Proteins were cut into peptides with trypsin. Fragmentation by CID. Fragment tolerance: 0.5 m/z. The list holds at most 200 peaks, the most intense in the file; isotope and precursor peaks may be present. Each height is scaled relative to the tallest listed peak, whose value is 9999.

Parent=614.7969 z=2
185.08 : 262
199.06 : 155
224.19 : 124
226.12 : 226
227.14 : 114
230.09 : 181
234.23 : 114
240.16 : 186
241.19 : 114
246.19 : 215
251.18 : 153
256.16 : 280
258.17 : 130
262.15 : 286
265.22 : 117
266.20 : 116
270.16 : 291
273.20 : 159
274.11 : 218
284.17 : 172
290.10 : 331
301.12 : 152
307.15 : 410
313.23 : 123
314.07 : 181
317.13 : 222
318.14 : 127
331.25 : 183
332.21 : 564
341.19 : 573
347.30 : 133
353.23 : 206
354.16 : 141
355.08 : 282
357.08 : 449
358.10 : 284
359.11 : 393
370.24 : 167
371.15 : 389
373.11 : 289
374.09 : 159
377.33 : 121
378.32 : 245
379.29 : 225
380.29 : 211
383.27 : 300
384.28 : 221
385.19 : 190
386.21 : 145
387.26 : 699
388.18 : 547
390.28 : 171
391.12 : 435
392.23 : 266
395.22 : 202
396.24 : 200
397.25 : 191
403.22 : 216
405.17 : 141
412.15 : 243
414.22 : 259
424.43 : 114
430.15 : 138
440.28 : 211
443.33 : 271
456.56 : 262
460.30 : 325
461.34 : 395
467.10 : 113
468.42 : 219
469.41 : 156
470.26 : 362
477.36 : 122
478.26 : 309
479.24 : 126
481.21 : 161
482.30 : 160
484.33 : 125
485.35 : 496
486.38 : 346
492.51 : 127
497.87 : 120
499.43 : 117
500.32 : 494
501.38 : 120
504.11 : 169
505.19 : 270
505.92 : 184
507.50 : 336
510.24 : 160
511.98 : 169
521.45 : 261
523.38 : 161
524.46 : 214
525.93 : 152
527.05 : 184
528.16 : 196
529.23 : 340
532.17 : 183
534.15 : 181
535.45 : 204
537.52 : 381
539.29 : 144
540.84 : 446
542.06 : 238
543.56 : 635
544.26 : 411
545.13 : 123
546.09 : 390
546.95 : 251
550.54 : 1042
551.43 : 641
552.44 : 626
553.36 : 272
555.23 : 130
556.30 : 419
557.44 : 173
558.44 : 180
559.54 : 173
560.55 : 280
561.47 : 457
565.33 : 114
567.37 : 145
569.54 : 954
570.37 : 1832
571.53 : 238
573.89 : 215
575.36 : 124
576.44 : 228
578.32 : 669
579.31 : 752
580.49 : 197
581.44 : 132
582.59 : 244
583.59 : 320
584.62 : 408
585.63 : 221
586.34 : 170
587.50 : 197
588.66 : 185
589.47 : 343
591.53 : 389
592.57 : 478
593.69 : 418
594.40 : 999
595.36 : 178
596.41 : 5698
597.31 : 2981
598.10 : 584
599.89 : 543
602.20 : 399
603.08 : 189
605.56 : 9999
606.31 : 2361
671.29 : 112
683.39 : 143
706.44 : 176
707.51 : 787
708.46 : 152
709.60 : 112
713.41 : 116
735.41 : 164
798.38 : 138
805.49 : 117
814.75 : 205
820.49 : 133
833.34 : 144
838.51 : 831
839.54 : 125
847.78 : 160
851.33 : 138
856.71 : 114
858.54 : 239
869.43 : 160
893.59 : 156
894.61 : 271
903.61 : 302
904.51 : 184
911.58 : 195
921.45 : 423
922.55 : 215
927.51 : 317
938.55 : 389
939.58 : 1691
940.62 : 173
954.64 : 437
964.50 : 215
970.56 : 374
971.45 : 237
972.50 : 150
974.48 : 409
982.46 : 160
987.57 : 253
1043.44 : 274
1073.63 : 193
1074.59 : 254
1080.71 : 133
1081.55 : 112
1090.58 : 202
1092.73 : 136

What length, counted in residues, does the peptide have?
Its length is 10 residues.

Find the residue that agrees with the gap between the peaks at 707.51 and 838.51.
The difference is 131.00, which corresponds to methionine (M), residue mass 131.04.

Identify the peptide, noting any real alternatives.
C[Carbamidomethyl]ETMLSESK[Label:13C(6)15N(2)]K[Label:13C(6)15N(2)] (confidence 99%)

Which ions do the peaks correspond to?
a2	262.15
b2	290.10
b3-H2O	373.11
y3	378.32
b3	391.12
y4	507.50
y5	594.40
y5 isotope	595.36
p-H2O(2+)	605.56
y6	707.51
y6 isotope	708.46
y7	838.51
y7 isotope	839.54
b8	938.55
y8	939.58
y8 isotope	940.62
b9	1074.59